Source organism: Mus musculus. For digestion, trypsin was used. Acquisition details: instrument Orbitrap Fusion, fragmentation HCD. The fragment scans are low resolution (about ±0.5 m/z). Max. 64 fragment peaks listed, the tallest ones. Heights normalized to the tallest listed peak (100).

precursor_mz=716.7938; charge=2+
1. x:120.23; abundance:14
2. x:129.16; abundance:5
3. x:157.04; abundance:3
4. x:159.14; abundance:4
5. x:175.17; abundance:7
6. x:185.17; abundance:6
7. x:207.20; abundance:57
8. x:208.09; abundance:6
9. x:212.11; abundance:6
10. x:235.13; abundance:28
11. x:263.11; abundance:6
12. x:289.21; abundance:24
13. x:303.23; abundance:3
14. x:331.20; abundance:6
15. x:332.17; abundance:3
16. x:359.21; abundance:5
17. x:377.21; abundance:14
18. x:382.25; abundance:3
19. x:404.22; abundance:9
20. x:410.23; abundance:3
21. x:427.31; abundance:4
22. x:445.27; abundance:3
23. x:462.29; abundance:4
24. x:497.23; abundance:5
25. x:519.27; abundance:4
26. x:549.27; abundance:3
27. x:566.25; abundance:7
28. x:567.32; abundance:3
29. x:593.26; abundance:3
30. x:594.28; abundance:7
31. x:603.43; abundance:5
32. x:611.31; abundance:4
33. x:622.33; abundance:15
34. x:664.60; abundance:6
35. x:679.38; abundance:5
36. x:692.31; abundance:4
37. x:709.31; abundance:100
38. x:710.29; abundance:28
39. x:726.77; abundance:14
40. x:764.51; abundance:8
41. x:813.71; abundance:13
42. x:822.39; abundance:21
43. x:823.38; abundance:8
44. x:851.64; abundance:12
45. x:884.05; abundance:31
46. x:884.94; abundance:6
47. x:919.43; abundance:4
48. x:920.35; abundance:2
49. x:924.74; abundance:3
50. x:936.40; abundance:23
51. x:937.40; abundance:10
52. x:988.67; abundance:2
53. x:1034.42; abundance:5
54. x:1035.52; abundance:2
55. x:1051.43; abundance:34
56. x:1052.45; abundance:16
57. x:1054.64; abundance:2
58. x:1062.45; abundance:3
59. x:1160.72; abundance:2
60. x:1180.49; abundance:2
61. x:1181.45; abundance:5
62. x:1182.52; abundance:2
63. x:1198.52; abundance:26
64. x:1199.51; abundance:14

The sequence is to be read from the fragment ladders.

Charge 2+ and m/z 716.7938 put the neutral mass of the precursor at 1431.573 Da.

We read the y series from the C-terminus, starting from water plus a proton (19.018):
y1 175.17: +156.15 = R
y2 289.21: +114.04 = N
y3 404.22: +115.01 = D
y4 519.27: +115.05 = D
y5 622.33: +103.06 = C
y6 709.31: +86.98 = S
y7 822.39: +113.08 = L/I
y8 936.40: +114.01 = N
y9 1051.43: +115.03 = D
y10 1198.52: +147.09 = F
Step from the last y ion to MH+: 234.06 = an open gap

b ladder (N-terminus first), start = proton (1.007):
b? 235.13: +234.12 = an open gap
b? 382.25: +147.12 = F
b? 497.23: +114.98 = D
b? 611.31: +114.08 = N

Reading, N- to C-terminus: <234.12>FDNLSCDDNR (unresolved stretches are given as masses). I and L are not distinguished.

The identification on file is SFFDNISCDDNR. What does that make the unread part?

SF weighs 234.100, for the gap of 234.12.
Calculated mass 1431.572 Da; observed 1431.573 Da.

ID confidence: almost certain, 99%
Labelled peaks:
imm F 120.23
y1 175.17
a2 207.20
b2 235.13
y2 289.21
b3 382.25
y3 404.22
b4 497.23
y4 519.27
b5-H2O 593.26
b5-NH3 594.28
b5 611.31
y5 622.33
y6-NH3 692.31
y6 709.31
y6 M+1 710.29
y7 822.39
y7 M+1 823.38
y8-NH3 919.43
y8-NH3 M+1 920.35
y8 936.40
y8 M+1 937.40
y9-NH3 1034.42
y9-NH3 M+1 1035.52
y9 1051.43
y9 M+1 1052.45
y10-H2O 1180.49
y10-NH3 1181.45
y10-NH3 M+1 1182.52
y10 1198.52
y10 M+1 1199.51